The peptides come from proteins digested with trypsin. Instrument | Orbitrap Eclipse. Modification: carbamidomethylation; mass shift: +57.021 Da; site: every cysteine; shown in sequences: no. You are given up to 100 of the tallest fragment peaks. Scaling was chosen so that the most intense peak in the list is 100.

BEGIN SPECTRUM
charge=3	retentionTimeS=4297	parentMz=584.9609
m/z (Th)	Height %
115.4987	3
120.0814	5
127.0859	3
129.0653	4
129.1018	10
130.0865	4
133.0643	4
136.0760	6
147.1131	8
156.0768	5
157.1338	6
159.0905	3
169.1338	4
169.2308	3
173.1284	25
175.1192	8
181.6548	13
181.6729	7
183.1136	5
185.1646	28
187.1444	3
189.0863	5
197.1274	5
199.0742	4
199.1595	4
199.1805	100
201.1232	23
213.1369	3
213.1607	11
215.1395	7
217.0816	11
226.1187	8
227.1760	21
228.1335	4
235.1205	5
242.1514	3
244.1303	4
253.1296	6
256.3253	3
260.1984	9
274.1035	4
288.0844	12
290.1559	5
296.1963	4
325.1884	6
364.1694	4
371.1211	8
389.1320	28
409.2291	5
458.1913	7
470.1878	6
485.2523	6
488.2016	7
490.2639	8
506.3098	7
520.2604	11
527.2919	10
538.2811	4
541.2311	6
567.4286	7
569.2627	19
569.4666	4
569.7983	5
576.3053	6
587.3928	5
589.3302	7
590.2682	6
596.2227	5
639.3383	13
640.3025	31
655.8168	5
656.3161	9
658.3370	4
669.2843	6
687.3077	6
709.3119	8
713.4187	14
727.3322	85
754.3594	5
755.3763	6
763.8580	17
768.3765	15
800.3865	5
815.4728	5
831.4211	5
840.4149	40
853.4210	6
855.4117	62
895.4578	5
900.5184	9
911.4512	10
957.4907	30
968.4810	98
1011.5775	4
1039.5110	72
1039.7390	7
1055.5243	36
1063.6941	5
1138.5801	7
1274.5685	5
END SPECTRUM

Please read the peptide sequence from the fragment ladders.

The precursor appears at m/z 584.9609 with charge 3+; its neutral mass is 1751.861 Da.

The y series is read from the C-terminus and starts from water plus a proton (19.018):
y1 156.0768: +137.0590 = H
y2 253.1296: +97.0528 = P
y3 409.2291: +156.0995 = R
y4 569.2627: +160.0336 = C(+57.02)
y5 640.3025: +71.0398 = A
y6 727.3322: +87.0297 = S
y7 840.4149: +113.0827 = L/I
y8 911.4512: +71.0363 = A
y9 968.4810: +57.0298 = G
y10 1039.5110: +71.0300 = A
y11 1138.5801: +99.0691 = V
Step from the final y ion to the whole peptide (MH+): 614.29 = a gap, left open

These singly charged ions give only part of the sequence: (614.29 Da)VAGALSACRPH. L stands for leucine or isoleucine, which have the same mass.

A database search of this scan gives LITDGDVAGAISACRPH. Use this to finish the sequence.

- LITDGD: calculated 614.291, observed 614.29
Calculated mass 1751.862 Da; observed 1751.861 Da.

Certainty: confident, 99%
Labelled peaks:
- AG internal, 129.0653
- y1, 156.0768
- IS-CO internal, 173.1284
- IS-H2O internal, 183.1136
- IT-CO internal, 187.1444
- TD-CO internal, 189.0863
- IT-H2O internal, 197.1274
- a2, 199.1805
- IS internal, 201.1232
- IT internal, 215.1395
- TD internal, 217.0816
- b2, 227.1760
- VAG internal, 228.1335
- y2-H2O, 235.1205
- GAI internal, 242.1514
- y2, 253.1296
- TDG internal, 274.1035
- DGD internal, 288.0844
- y6²⁺, 364.1694
- TDGD internal, 389.1320
- y3, 409.2291
- y10²⁺, 520.2604
- y4, 569.2627
- y11²⁺, 569.7983
- y5, 640.3025
- y13²⁺, 655.8168
- y6, 727.3322
- y15²⁺, 763.8580
- y7, 840.4149
- b10-H2O, 895.4578
- y8, 911.4512
- y9, 968.4810
- y10, 1039.5110
- y11, 1138.5801